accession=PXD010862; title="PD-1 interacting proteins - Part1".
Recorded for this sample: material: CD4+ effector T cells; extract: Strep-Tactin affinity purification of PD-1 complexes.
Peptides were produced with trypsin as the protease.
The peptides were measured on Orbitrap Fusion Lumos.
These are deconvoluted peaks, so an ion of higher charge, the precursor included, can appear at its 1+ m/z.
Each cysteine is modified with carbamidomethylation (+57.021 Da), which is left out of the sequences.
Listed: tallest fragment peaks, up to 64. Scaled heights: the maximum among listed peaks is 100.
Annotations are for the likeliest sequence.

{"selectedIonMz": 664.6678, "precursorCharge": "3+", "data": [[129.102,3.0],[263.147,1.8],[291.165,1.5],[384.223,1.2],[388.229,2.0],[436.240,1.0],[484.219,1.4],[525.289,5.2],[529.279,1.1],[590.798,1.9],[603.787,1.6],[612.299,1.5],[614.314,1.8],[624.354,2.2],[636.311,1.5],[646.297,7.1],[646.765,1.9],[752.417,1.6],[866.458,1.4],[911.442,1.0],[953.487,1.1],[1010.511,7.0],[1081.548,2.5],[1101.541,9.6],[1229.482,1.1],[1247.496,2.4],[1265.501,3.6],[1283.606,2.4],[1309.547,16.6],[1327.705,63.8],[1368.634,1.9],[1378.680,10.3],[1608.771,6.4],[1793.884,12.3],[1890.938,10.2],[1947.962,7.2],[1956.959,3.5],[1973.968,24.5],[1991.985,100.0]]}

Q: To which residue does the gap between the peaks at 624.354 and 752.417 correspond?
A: Measured gap 128.063 versus residue mass 128.059: a match to glutamine (Q).

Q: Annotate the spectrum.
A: 388.229 is y(3) +NVR, 525.289 is y(4) +H, 263.147 is y(4)(2+), 624.354 is y(5) +V, 752.417 is y(6) +Q, 866.458 is y(7) +N, 953.487 is y(8) +S, 1010.511 is y(9) +G, 1081.548 is y(10) +A, 1378.680 is y(13) +PEA, 1608.771 is y(15) +TE, 1793.884 is y(17) +GK, 1890.938 is y(18) +P, 384.223 is b(4), 614.314 is b(6) +TE, 911.442 is b(9) +PEA, 1368.634 is b(14), 1991.985 is prec

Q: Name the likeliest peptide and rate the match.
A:
  TPGKTEPEAAGSNQVHNVR, probability 0.99

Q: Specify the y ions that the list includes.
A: y3, y4, y5, y6, y7, y8, y9, y10, y13, y15, y17 and y18.

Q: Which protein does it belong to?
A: RAS protein activator like-3 (Rasal3, Q8C2K5), residues 207 to 225.

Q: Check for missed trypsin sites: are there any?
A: missed=1; after K4.

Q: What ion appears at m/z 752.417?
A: You are looking at y(6) at m/z 752.417, which corresponds to the last 6 residues (QVHNVR), charge 1+.